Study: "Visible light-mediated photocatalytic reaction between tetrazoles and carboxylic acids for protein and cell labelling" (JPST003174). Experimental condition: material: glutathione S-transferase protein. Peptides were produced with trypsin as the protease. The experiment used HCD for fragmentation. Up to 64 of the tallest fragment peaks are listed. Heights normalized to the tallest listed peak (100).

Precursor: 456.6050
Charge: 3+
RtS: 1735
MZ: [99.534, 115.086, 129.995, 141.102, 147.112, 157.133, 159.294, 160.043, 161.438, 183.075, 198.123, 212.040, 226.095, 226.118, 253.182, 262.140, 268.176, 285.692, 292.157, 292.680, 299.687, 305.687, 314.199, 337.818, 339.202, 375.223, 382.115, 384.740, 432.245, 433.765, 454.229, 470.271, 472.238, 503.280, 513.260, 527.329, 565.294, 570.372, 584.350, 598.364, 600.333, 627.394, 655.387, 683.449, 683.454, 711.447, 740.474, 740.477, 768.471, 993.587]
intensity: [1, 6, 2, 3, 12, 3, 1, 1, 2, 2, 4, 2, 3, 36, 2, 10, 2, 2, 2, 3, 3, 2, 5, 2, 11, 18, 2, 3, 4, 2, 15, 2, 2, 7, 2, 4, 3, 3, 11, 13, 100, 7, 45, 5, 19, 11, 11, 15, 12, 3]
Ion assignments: y1 (147.112), y2 (262.140), y3 (375.223), y4 (503.280), y5 (600.333), b4 (584.350), b4 2+ (292.680), b5 (655.387), b6 (768.471), b6 2+ (384.740), b8 (993.587), y5-NH3 2+ (292.157), b2-NH3 (268.176), a5 (627.394), a6 (740.477), int(PQ-CO) (198.123), int(PQ) (226.118), int(IPQ) (339.202), int(PQID) (454.229)
Rank 1: KRIE(cam)AIPQIDK
Estimated confidence: low, 55%
Could also be: K(cam)RIEAIPQIDK (very low, 5%)
The peaks do not settle the modification site.
Measured neutral mass: 1366.793 Da